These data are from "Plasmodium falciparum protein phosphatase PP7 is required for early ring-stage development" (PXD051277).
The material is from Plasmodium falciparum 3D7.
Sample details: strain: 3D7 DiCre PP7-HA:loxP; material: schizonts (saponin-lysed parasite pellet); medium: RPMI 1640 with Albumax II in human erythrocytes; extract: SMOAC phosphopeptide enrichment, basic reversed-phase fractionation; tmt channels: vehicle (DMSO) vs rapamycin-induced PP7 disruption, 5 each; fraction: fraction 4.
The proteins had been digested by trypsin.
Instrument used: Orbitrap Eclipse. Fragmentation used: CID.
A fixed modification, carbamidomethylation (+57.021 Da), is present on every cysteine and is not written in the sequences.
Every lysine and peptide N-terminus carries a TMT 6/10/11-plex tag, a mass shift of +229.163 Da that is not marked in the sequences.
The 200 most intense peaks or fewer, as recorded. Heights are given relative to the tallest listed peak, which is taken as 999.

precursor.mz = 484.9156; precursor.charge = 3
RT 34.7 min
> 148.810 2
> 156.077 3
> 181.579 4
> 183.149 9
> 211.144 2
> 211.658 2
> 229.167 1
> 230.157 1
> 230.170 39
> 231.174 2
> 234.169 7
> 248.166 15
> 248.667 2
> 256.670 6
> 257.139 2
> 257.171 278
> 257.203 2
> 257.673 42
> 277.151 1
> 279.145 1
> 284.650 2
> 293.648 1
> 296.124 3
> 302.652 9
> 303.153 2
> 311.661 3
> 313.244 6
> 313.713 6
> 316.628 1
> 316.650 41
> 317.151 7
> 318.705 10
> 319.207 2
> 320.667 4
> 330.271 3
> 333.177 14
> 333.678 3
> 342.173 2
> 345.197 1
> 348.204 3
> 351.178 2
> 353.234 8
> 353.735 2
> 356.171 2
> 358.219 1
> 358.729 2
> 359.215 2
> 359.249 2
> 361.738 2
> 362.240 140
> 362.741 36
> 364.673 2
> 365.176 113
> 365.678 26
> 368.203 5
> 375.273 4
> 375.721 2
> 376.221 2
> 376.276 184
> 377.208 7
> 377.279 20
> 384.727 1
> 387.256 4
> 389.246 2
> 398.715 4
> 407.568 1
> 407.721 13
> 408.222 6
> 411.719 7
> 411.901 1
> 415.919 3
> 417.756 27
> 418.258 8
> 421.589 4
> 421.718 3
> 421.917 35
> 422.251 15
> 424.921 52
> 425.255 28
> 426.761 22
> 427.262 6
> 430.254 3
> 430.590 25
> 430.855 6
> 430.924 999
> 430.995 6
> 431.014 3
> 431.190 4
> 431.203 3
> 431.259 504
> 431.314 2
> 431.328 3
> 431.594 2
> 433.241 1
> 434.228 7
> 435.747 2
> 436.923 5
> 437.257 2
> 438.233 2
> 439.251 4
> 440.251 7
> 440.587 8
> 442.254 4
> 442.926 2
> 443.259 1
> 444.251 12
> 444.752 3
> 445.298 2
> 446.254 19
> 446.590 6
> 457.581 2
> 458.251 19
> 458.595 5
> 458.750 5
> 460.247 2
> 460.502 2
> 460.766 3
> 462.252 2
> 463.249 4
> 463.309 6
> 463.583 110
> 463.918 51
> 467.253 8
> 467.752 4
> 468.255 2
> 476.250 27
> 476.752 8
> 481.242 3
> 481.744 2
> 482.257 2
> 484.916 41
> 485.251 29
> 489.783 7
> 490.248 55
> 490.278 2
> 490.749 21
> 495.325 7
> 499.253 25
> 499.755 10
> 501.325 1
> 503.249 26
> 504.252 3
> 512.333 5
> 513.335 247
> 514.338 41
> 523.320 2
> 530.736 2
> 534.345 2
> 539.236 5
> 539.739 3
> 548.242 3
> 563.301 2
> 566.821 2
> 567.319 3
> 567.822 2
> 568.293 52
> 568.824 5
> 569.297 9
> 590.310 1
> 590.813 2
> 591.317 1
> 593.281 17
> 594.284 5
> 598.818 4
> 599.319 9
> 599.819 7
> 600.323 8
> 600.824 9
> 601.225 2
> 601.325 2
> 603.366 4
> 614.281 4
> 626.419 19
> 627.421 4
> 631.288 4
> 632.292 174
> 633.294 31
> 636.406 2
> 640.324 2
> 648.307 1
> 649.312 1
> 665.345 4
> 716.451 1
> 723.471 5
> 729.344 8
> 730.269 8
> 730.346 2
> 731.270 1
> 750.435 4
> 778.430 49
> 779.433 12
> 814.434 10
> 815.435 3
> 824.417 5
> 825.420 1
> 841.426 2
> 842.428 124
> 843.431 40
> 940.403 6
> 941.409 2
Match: M[Oxidation]GS[Phospho]EPIHK [0.99]
Cleavages seen: 7 of 7; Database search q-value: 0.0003
Assignments:
* 183.149 = int(PI-CO)
* 211.144 = int(PI)
* 230.170 = whole tag
* 231.174 = whole tag isotope
* 257.171 = y2++
* 257.673 = y2++ isotope
* 313.713 = y3++
* 348.204 = int(PIH)
* 359.249 = y1-NH3+
* 362.240 = y4++
* 362.741 = y4++ isotope
* 376.276 = y1+
* 377.208 = b1+
* 377.279 = y1+ isotope
* 417.756 = y5-H2O++
* 418.258 = y5-H2O++ isotope
* 426.761 = y5++
* 427.262 = y5++ isotope
* 434.228 = b2+
* 463.583 = precursor-CH4SO+++
* 463.918 = precursor-CH4SO+++ isotope
* 484.916 = precursor+++
* 485.251 = precursor+++ isotope
* 489.783 = y7-H3PO4++
* 490.248 = b7-H3PO4++
* 490.749 = b7-H3PO4++ isotope
* 495.325 = y2-H2O+
* 503.249 = b3-H3PO4+
* 504.252 = b3-H3PO4+ isotope
* 513.335 = y2+
* 514.338 = y2+ isotope
* 539.236 = b7++
* 539.739 = b7++ isotope
* 601.225 = b3+
* 626.419 = y3+
* 627.421 = y3+ isotope
* 632.292 = b4-H3PO4+
* 633.294 = b4-H3PO4+ isotope
* 723.471 = y4+
* 729.344 = b5-H3PO4+
* 730.269 = b4+
* 730.346 = b5-H3PO4+ isotope
* 731.270 = b4+ isotope
* 842.428 = b6-H3PO4+
* 843.431 = b6-H3PO4+ isotope
* 940.403 = b6+
* 941.409 = b6+ isotope